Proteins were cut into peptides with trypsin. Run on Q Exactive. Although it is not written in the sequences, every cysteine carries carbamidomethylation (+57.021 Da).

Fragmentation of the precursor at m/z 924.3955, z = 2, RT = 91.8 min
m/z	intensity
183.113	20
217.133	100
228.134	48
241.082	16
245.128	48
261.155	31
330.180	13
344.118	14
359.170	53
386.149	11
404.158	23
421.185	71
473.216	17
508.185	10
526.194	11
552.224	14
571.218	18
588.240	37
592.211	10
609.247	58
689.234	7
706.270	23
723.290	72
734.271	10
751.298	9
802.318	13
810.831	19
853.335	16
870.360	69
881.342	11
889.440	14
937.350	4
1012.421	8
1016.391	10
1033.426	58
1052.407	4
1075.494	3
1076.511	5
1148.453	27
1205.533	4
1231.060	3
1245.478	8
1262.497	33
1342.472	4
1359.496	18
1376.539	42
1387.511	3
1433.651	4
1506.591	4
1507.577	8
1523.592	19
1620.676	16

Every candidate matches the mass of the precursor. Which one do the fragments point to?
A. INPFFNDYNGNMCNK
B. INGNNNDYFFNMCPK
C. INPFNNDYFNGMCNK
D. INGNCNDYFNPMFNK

Select C (INPFNNDYFNGMCNK).

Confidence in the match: near certain
Peaks accounted for: 217.133 = PF-28 internal, 228.134 = b2, 245.128 = PF internal, 261.155 = y2, 344.118 = NND internal, 359.170 = NPF internal, 404.158 = y3-17, 421.185 = y3, 473.216 = NPFN internal, 552.224 = y4, 588.240 = PFNND internal, 592.211 = y5-17, 609.247 = y5, 706.270 = y6-17, 723.290 = y6, 802.318 = y13-17^2+, 810.831 = y13^2+, 853.335 = y7-17, 870.360 = y7, 1016.391 = y8-17, 1033.426 = y8, 1148.453 = y9, 1245.478 = y10-17, 1262.497 = y10, 1359.496 = y11-17, 1376.539 = y11, 1506.591 = y12-17, 1523.592 = y12, 1620.676 = y13